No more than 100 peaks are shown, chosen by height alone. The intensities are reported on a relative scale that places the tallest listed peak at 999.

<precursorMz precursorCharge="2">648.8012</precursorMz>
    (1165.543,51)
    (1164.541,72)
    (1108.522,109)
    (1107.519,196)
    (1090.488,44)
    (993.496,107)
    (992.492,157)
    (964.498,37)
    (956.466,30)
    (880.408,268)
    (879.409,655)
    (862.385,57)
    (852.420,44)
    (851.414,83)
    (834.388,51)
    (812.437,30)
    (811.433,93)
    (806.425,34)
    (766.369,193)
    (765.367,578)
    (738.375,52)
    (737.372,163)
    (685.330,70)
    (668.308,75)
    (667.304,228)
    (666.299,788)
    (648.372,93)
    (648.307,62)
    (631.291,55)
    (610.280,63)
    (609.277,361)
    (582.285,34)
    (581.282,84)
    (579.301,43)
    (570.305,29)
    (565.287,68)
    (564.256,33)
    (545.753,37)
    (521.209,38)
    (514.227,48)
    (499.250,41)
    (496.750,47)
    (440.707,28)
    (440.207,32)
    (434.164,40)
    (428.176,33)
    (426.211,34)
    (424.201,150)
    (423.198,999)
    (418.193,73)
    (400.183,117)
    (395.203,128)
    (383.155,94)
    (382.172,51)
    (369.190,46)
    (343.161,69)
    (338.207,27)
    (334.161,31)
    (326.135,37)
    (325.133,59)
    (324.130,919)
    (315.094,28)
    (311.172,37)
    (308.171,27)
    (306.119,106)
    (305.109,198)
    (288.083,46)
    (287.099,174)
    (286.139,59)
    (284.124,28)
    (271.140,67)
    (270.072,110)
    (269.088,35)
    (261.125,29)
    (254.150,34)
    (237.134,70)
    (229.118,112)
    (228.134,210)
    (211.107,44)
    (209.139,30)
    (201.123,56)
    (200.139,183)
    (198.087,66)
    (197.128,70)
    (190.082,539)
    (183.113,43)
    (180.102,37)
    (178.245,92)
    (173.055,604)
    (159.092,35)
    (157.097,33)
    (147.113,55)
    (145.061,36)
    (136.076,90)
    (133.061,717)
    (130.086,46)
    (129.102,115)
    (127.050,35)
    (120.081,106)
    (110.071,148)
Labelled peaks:
y1 +N 133.061
y2 +G 190.082
y3 +D 305.109
y4 +L 418.193
b3 +DAH 324.130
b4 +V 423.198
b5 +W 609.277
b6 +G 666.299
b7 +V 765.367
b8 +N 879.409
b8(2+) 440.207
b9 +L 992.492
b9(2+) 496.750
b10 +D 1107.519
b11 +G 1164.541
y2-17 173.055
y3-18 287.099
y3-17 288.083
y4-18 400.183
y5-18 514.227
b3-18 306.119
b8-17 862.385
b10-17 1090.488
b10-17(2+) 545.753
a4 395.203
a5 581.282
a7 737.372
a8 851.414
a9 964.498
GV-28 internal 129.102
GV internal 157.097
NL-28 internal 200.139
LD-28 internal 201.123
HV-28 internal 209.139
NL internal 228.134
LD internal 229.118
HV internal 237.134
GVN internal 271.140
LDG internal 286.139
AHV internal 308.171
NLD internal 343.161
immonium H 110.071
immonium W 159.092
b3 isotope 325.133
b4 isotope 424.201
b8(2+) isotope 440.707
a5 isotope 582.285
b5 isotope 610.280
b6 isotope 667.304
b6 2nd isotope 668.308
a7 isotope 738.375
b7 isotope 766.369
a8 isotope 852.420
b8 isotope 880.408
b9 isotope 993.496
b10 isotope 1108.522
b11 isotope 1165.543
Proposed peptide: DAHVWGVNLDGN
Confidence: very high, 99%
Modifications: none
Precursor error: -1.2 ppm
Backbone bonds with an ion: 9 of 11
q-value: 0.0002
Measured neutral mass: 1295.588 Da
Termini: one end was not made by the enzyme
Residues the ladder does not order: D1-H3

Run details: The biological source of the sample is Prevotella intermedia ATCC 25611 = DSM 20706. Sample details: strain: ATCC 25611. Proteolytic enzyme: trypsin. The instrument used was Orbitrap Fusion Lumos.